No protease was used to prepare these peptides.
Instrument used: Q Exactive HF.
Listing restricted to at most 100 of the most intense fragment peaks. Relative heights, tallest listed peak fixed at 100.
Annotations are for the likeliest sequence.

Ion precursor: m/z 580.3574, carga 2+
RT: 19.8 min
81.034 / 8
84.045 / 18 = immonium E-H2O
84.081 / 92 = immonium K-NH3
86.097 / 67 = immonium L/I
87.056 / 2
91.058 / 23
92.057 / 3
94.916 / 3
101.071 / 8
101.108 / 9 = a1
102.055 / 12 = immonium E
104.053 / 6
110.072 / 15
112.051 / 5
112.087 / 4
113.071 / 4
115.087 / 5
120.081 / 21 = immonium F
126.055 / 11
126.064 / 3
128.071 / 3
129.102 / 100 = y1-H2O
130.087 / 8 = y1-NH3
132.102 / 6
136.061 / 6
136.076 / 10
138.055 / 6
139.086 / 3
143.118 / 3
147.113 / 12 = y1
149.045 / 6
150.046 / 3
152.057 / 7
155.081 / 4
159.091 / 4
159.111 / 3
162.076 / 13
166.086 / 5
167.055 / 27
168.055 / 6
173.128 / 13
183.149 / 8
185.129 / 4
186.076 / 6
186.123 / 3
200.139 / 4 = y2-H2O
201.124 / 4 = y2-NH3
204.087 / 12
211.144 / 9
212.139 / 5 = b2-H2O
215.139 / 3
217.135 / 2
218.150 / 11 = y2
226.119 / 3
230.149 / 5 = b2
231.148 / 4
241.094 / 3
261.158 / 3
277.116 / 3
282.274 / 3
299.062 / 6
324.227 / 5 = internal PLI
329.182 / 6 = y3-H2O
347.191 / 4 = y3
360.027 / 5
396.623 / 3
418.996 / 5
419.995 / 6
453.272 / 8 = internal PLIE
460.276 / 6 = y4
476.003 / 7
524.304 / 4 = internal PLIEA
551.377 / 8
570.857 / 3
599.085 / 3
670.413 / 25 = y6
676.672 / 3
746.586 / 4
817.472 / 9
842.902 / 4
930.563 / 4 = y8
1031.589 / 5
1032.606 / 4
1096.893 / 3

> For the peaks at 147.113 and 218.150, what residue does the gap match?
Taking the difference yields 71.037, in agreement with alanine (A), residue mass 71.037.

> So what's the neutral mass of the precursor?
1158.700 Da, obtained as 2 × (m/z − 1.00728).

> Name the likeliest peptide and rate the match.
KTLFPLIEAK - 99%

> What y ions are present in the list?
y1, y2, y3, y4, y6 and y8.

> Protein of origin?
X-ray repair cross-complementing protein 5 (XRCC5, P13010), residues 534 to 543.

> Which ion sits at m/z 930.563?
m/z 930.563, ion y8, the last 8 residues (LFPLIEAK), charge 1+.